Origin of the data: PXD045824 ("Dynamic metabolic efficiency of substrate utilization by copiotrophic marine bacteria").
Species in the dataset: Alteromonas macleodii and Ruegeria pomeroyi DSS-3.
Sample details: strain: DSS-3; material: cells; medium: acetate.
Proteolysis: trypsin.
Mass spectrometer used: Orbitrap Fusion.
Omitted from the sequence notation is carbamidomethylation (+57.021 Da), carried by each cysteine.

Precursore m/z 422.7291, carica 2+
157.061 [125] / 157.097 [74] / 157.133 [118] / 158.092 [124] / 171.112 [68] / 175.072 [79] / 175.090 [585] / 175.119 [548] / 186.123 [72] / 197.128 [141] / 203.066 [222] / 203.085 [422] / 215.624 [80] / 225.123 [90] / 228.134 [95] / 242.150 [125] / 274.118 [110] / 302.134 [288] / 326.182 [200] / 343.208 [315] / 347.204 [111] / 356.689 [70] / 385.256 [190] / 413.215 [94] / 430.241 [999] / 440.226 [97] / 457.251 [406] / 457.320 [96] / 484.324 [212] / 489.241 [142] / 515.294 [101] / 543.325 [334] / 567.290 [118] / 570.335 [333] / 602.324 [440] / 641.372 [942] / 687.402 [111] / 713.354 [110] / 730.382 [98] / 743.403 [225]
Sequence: AMALNPAR with an M+1 precursor, 0.85; else SDVLPTGR, 0.10
Another sequence also explains some of the peaks.
Bonds covered: 5 of 7
Labelled peaks, assuming the first:
175.119 → y1
343.208 → y3
457.251 → y4
570.335 → y5
641.372 → y6
203.085 → b2
158.092 → y1-NH3
326.182 → y3-NH3
440.226 → y4-NH3
175.090 → a2
228.134 → internal LN